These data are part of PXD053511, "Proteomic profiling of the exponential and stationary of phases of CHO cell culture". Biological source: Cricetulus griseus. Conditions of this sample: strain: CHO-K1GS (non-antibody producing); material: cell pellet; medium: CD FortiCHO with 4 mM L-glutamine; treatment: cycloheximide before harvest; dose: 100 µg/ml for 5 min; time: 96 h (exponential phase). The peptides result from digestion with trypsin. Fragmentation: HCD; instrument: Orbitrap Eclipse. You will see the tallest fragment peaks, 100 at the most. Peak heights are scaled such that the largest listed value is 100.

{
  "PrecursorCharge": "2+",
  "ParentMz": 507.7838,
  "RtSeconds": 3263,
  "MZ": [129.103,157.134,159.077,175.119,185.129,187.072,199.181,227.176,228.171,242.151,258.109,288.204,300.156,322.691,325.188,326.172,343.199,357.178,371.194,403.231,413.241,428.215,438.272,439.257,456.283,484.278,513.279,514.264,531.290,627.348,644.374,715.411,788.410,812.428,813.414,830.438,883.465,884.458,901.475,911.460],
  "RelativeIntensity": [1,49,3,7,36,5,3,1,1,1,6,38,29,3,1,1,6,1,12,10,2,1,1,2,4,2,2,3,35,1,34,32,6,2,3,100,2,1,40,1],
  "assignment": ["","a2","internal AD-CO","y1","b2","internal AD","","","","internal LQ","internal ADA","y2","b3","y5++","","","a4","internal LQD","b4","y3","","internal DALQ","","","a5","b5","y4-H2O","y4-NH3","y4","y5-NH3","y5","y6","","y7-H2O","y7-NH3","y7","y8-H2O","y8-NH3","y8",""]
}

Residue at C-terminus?
Arginine, written R.

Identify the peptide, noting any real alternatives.
LADALQDLR
ID confidence: almost certain, 99%
Also possible: none found